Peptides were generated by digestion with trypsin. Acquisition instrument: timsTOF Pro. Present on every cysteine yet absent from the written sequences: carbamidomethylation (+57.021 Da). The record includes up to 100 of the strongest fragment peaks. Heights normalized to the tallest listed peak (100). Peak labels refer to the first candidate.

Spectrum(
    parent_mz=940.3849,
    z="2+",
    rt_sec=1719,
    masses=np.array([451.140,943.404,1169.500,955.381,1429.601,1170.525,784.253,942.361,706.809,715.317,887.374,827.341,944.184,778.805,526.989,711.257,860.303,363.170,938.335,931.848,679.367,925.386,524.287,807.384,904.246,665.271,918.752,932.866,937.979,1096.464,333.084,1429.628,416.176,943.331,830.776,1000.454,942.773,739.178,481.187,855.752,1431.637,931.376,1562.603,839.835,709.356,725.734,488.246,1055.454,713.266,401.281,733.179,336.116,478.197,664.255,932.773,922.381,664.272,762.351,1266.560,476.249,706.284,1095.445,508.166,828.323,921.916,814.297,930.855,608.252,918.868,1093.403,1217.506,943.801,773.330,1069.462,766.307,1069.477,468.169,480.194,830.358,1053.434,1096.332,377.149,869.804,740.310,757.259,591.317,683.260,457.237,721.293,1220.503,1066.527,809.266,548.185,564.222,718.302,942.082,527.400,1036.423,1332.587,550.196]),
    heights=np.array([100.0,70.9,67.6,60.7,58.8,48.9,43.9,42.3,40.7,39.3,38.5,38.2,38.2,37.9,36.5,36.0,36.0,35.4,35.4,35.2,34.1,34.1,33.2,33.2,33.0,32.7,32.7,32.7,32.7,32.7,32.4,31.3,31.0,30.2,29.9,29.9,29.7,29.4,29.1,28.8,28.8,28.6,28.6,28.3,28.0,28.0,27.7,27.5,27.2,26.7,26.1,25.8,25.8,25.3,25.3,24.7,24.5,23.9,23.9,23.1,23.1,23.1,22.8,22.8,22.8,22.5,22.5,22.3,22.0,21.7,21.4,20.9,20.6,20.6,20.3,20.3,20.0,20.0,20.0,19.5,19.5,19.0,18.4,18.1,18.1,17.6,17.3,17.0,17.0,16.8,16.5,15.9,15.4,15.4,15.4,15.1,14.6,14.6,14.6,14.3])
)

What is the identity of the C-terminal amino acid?
It is lysine (K).

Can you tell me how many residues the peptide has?
Its length is 16 residues.

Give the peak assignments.
664.272  y6
827.341  y7
955.381  y8
478.197  y8++
1169.500  y10
1332.587  y11
1429.628  y12
715.317  y12++
830.358  y14++
336.116  b3
451.140  b4
548.185  b5
711.257  b6
925.386  b8
1053.434  b9
706.809  y12-NH3++
1036.423  b9-NH3
683.260  a6
931.376  precursor-H2O++

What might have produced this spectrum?
YGDDPYTLQYGQCGDK (confident)

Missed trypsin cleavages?
None present.

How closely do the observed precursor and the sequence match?
The calculated m/z comes out at 940.3938, for an error of -9.5 ppm.